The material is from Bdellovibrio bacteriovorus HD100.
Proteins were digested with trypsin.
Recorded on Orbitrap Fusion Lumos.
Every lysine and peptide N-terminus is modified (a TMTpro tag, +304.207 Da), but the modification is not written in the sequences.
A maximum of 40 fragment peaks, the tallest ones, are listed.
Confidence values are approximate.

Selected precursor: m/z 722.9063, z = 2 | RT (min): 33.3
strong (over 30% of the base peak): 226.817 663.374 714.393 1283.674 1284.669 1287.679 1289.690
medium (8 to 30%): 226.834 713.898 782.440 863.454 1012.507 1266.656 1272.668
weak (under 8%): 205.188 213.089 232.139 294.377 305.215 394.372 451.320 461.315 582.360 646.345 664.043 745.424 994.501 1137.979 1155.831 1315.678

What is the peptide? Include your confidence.
RSDAEMK - 90%

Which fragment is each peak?
451.320  y1
582.360  y2
782.440  y4
461.315  b1
663.374  b3
863.454  b5
994.501  b6
646.345  b3-NH3
713.898  precursor-H2O^2
714.393  precursor-NH3^2
305.215  tag ion